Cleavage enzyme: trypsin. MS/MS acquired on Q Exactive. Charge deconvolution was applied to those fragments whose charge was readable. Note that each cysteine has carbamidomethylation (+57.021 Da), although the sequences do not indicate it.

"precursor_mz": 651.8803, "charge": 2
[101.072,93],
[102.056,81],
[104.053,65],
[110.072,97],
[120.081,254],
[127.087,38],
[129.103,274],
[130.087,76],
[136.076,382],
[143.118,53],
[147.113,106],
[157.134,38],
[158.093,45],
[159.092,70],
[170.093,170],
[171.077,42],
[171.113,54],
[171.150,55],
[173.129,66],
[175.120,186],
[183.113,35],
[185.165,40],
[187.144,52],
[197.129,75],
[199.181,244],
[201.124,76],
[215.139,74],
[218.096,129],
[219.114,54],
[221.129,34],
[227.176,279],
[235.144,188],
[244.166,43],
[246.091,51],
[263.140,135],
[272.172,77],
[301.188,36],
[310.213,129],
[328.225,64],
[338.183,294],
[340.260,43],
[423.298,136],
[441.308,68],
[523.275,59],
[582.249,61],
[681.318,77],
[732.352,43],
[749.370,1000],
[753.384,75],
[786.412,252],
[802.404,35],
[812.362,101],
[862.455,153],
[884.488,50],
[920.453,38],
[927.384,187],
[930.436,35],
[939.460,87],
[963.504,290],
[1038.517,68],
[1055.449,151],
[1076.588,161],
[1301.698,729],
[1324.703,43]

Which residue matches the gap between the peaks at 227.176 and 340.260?
The match is leucine or isoleucine (L/I): gap 113.084, residue mass 113.084.

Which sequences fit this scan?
{"LLLTLPENHPR": "99%"}

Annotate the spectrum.
y6 = 749.370 | y8 = 963.504 | b2 = 227.176 | a2 = 199.181 | y1 = 175.120 | y9 = 1076.588 | y7 = 862.455 | b4-H2O = 423.298 | internal LLT-H2O = 310.213 | Imm-H = 110.072 | Imm-E = 102.056 | y2 = 272.172 | b4 = 441.308 | internal LLT = 328.225 | y4 = 523.275 | y1-NH3 = 158.093 | b3 = 340.260

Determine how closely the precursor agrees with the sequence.
By calculation the m/z is 651.8801, which means an error of +0.4 ppm.

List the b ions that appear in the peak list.
b2, b3 and b4.